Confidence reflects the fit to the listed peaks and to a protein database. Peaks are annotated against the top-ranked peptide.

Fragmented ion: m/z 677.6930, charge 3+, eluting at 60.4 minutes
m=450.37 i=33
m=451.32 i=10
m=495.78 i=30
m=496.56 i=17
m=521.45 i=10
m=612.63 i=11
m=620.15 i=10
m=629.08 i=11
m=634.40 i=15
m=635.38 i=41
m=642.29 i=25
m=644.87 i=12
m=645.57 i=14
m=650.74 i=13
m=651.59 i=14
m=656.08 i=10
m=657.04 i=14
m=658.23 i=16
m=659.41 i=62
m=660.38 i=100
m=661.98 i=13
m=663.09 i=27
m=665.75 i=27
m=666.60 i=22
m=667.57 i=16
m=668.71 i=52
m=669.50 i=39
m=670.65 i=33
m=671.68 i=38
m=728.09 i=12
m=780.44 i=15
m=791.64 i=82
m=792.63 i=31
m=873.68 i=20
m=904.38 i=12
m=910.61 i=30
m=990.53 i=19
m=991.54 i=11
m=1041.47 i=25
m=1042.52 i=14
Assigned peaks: y3 (450.37); y6 (780.44); y8 (990.53); y8++ (495.78); y12++ (728.09); y14++ (873.68); y16+++ (644.87); b8 (904.38); b9 (1041.47); b9++ (521.45); b14++ (791.64); precursor-H2O+++ (671.68); y3 M+1 (451.32); y8 M+1 (991.54); b9 M+1 (1042.52)
First choice: VGEYKDIVHPISQDFRK
ID confidence: 0.99
Mods: none | Precursor error: -0.7 ppm | Bonds covered: 7 of 16 | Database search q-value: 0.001 | Protein's organism: Borreliella burgdorferi | Precursor neutral mass: 2030.057 Da | Order not shown by the fragments: G2-E3, Y4-K5, D6-V8, P10-I11, S12-D14, F15-K17

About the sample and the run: Sample organism: Borreliella burgdorferi. The sample: run type: fraction series; strain: B31-5A4; material: cell lysate; medium: BSK-II medium; extract: glycerol gradient 10-40% fraction; fraction: fraction 7. Enzyme: trypsin. The fragmentation method was CID, and the measurements were made on LTQ Orbitrap Velos. Expect fragment mass errors of up to 0.5 m/z.